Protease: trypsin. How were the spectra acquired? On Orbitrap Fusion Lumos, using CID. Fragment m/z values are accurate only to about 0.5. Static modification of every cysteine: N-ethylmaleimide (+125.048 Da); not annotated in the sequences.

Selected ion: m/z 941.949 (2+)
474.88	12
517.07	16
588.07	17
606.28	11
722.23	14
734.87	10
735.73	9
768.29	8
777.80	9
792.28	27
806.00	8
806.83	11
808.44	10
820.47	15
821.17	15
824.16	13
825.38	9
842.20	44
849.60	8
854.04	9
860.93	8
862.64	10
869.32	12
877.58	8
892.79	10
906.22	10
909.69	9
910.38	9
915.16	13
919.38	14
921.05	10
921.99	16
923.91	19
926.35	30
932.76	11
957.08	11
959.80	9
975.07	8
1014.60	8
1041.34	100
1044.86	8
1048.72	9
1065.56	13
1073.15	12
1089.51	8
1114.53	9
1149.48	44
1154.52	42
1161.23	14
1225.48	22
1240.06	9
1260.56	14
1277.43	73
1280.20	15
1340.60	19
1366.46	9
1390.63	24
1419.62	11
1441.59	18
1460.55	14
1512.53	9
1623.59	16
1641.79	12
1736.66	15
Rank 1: EISYIQCEGFAAGELK - confident
PTMs: only the fixed ones | Molecular formula: C84H127N19O28S | Calculated monoisotopic mass: 1881.8819 Da | Explained intensity: 26% | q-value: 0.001
What each peak is: y11 at 1277.43, y10 at 1149.48, y8 at 792.28, y12 at 1390.63, y6 or b5-H2O at 588.07, y5 at 517.07, b14 at 1623.59, b15 at 1736.66, p-H2O 2+ at 932.76, b5 at 606.28, b11 at 1366.46, y15 2+ at 877.58